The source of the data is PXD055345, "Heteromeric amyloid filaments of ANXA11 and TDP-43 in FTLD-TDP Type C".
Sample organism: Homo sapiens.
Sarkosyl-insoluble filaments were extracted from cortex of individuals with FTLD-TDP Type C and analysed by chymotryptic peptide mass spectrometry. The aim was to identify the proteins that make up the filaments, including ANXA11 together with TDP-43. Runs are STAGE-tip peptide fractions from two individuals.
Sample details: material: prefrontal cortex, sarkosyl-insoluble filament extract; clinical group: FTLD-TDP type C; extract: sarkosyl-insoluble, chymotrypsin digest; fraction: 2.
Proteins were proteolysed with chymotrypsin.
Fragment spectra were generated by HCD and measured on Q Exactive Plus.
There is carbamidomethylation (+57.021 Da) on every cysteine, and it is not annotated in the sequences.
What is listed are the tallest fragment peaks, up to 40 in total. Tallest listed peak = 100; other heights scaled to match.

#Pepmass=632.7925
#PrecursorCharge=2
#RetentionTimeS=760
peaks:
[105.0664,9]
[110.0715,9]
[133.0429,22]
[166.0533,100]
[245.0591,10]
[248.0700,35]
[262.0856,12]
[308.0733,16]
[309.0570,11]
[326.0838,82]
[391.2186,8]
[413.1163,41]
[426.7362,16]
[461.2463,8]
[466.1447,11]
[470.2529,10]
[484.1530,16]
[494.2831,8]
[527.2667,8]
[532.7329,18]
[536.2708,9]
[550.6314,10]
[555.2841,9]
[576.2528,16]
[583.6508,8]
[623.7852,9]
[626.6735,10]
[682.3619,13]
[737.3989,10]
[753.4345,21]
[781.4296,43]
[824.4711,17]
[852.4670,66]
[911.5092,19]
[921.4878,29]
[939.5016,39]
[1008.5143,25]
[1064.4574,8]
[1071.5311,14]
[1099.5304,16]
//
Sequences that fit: {"ISHRSTVASCM[+15.9949]": "very high, 99%"}
Modifications: oxidation on M11; Molecular formula: C49H85N17O18S2; Precursor error: +0.4 ppm; Backbone bonds with an ion: 8 of 10; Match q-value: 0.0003; Protein match: Calcium/calmodulin-dependent protein kinase type II subunit alpha (CAMK2A, Q9UQM7); Residues: 271-281; Species: Homo sapiens; Peptide ends: one end was not made by the enzyme
Ions assigned: H immonium 110.07 | C(cam) immonium 133.04 | y1 166.05 | int SC 248.07 | y2-CH4SO 262.09 | y2-H2O 308.07 | y2 326.08 | b7++ 391.22 | y3 413.12 | b8++ 426.74 | b9-H2O++ 461.25 | y4-H2O 466.14 | b9++ 470.25 | y4 484.15 | b4 494.28 | y9++ 532.73 | y10++ 576.25 | p-H2O++ 623.79 | b6 682.36 | a7 753.43 | b7 781.43 | a8 824.47 | b8 852.47 | a9 911.51 | b9-H2O 921.49 | b9 939.50 | y9 1064.46 | a10 1071.53 | b10 1099.53